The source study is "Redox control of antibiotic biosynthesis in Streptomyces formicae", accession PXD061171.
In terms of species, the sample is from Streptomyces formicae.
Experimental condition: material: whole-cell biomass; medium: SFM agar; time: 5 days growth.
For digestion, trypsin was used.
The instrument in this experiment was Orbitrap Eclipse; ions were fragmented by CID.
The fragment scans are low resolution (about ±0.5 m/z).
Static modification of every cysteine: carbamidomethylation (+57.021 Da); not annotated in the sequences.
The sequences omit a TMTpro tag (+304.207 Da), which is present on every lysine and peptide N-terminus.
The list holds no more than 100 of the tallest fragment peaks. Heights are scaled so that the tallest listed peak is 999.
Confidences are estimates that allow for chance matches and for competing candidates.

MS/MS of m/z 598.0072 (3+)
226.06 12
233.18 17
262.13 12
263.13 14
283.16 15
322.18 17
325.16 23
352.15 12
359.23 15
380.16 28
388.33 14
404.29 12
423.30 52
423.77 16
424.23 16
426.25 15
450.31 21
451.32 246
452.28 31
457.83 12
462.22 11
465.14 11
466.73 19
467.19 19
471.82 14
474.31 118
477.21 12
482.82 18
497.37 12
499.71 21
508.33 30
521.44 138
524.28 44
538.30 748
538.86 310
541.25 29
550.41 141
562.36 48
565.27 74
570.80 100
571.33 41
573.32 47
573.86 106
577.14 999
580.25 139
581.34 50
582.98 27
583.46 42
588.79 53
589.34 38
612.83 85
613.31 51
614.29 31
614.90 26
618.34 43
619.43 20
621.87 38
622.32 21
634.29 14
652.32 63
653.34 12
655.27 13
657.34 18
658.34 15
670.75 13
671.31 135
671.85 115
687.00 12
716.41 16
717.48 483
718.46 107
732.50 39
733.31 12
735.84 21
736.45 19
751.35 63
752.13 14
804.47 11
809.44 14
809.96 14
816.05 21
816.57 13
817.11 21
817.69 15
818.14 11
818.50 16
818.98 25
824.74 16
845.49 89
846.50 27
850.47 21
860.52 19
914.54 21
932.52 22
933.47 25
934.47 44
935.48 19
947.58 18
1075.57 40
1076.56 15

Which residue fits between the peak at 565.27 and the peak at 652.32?
The two peaks differ by 87.05; this matches serine (S), residue mass 87.03.

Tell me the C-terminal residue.
The residue is arginine (R).

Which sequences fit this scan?
AELVPQVVSGWFR
Confidence in the match: 0.95
Runners-up: none in contention

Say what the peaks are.
ion	m/z
y(3)	508.33
y(4)	565.27
y(5)	652.32
y(6)	751.35
y(7)	850.47
y(9)	1075.57
y(9)++	538.30
b(3)	618.34
b(4)	717.48
b(7)++	521.44
b(8)++	570.80
b(3) M+1	619.43
y(5) M+1	653.34
b(4) M+1	718.46
y(9) M+1	1076.56

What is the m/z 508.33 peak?
m/z 508.33 corresponds to y(3), i.e. the last 3 residues (WFR), charge 1+.

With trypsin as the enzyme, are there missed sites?
No missed sites.

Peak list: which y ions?
y3, y4, y5, y6, y7 and y9.

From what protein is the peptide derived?
Hydrolase (KY5_8030, A0A291QN98), residues 89 to 101.